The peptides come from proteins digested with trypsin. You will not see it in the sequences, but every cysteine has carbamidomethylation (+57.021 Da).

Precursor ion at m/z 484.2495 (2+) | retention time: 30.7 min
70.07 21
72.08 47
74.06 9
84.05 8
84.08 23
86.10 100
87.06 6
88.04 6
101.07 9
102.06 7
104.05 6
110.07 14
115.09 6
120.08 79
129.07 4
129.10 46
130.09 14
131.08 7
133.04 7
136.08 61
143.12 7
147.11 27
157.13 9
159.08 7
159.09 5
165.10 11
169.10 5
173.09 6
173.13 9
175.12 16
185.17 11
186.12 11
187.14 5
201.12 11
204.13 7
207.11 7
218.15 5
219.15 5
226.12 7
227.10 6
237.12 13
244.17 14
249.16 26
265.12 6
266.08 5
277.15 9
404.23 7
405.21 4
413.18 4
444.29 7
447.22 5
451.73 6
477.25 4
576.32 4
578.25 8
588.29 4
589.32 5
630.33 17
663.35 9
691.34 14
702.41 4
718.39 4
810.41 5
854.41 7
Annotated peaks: 147.11 (y1+) | 204.13 (y2+) | 447.22 (y4+) | 691.34 (y6+) | 854.41 (y7+) | 277.15 (b2+) | 129.10 (y1-H2O+) | 130.09 (y1-NH3+) | 186.12 (y2-H2O+) | 249.16 (a2+) | 84.05 (Imm-E-H2O) | 84.08 (Imm-K-NH3) | 86.10 (Imm-L/I) | 87.06 (Imm-N) | 102.06 (Imm-E) | 104.05 (Imm-M) | 136.08 (Imm-Y)
Assignment: IYIMNEGK
Estimated confidence: 99%
Chemical formula: C43H70N10O13S; Theoretical neutral mass: 966.4845 Da; Neutral mass: 966.484 Da; Residues the ladder does not order: I3-M4, N5-E6